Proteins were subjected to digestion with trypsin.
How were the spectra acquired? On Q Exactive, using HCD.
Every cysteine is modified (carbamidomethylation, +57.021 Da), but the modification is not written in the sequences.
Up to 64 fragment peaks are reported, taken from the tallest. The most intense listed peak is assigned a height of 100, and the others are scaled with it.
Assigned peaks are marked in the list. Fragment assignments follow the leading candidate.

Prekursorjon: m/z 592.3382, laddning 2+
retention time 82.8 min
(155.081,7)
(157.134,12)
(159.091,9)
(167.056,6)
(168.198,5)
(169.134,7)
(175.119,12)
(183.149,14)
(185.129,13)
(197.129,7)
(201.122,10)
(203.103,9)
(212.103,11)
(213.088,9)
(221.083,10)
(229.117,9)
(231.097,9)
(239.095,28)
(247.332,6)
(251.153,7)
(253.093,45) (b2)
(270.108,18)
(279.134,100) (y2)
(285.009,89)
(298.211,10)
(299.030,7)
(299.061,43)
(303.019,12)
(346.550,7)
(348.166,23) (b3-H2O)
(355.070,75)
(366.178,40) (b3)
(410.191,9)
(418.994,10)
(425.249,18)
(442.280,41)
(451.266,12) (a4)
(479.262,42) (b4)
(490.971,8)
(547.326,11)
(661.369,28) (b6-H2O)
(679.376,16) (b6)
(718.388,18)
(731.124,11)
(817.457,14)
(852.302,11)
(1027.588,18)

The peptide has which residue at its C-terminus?
Y (tyrosine).

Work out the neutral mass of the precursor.
The m/z less the proton mass (1.00728), all multiplied by 2, is 1182.662 Da.

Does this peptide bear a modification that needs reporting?
None to report.

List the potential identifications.
HDLIISLIPY (very high, 99%)

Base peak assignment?
m/z 279.134 corresponds to y2, i.e. the last 2 residues (PY), charge 1+.

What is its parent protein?
Saccharopine dehydrogenase [NADP(+), L-glutamate-forming] (MMYC01_204197, A0A175W342), residues 70 to 79.